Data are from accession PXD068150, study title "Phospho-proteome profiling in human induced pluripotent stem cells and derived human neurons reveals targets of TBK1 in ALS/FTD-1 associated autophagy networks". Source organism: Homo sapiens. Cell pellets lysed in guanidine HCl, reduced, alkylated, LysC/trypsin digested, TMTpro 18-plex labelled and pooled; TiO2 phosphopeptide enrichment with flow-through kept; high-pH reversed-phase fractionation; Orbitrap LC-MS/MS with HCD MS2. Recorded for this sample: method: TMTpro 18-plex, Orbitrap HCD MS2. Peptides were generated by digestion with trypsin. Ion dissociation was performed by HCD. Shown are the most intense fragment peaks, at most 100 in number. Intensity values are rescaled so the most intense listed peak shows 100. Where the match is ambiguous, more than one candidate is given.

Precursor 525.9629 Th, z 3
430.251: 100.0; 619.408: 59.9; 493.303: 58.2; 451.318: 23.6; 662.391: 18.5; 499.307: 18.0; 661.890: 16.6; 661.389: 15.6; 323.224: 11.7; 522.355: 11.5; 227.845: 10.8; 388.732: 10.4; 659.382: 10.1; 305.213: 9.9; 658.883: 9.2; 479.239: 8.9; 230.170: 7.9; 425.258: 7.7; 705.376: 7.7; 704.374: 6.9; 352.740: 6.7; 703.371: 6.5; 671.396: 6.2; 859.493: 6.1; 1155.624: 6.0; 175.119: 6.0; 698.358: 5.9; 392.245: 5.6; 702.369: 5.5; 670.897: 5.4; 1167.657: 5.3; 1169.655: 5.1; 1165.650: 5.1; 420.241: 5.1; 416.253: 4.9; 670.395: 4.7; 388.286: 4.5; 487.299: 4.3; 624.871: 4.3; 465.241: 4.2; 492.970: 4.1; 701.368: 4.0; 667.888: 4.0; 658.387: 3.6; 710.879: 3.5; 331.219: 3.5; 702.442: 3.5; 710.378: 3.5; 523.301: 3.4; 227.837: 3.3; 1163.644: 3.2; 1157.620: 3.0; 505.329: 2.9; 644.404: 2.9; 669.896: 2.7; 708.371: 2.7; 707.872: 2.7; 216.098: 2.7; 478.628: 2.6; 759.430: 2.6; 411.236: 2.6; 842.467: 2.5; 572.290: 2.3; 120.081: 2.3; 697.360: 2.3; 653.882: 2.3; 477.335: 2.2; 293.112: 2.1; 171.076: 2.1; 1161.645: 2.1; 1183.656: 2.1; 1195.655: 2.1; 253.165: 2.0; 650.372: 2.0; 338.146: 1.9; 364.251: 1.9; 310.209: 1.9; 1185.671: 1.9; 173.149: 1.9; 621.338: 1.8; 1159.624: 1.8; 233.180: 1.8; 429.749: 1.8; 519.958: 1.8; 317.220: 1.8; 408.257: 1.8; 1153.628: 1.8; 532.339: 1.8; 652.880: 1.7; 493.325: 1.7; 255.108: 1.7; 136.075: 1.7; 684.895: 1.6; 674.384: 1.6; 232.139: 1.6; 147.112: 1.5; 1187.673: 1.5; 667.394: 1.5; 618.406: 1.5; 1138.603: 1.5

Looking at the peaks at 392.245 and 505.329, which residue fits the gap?
Measured gap 113.084 versus residue mass 113.084: a match to leucine or isoleucine (L/I).

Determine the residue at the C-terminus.
Lysine, written K.

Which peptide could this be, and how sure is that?
[TMTpro]-SIRDT[Phospho]PAK[TMTpro] (99%)

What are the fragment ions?
451.32: y1 +K[TMTpro]
522.36: y2 +A
619.41: y3 +P
310.21: y3++
392.25: b1 +[TMTpro]-S
505.33: b2 +I
331.22: b3++ +R
388.73: b4++ +D
479.24: b5++ +T[Phospho]
253.17: y2-NH3++
702.44: y4-H3PO4
644.40: b3-NH3
759.43: b4-NH3
859.49: b5-H3PO4
430.25: b5-H3PO4++
364.25: a1
477.34: a2
493.30: precursor-H3PO4+++
519.96: precursor-H2O+++
305.21: tag ion

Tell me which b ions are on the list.
b1, b2, b3, b4 and b5.